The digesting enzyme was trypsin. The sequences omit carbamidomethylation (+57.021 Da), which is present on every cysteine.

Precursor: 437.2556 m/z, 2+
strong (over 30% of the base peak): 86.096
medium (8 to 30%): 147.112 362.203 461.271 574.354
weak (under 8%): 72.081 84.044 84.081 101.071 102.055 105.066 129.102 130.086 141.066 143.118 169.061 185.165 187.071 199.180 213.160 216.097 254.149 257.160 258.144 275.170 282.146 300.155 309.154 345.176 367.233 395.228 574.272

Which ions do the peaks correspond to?
72.08 = imm V; 84.04 = imm E-H2O; 84.08 = imm K-NH3; 86.10 = imm L/I; 101.07 = imm Q; 102.06 = a_1; 129.10 = y_1-H2O; 130.09 = y_1-NH3; 147.11 = y_1; 169.06 = b_2-H2O; 185.17 = LV-CO internal; 187.07 = b_2; 213.16 = LV internal; 216.10 = SQ internal; 257.16 = y_2-H2O; 258.14 = y_2-NH3; 275.17 = y_2; 282.15 = b_3-H2O; 300.16 = b_3; 345.18 = y_3-NH3; 362.20 = y_3; 395.23 = b_4-H2O; 461.27 = y_4; 574.35 = y_5

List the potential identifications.
EGILVSQK 99%

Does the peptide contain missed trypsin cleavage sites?
Count: 0.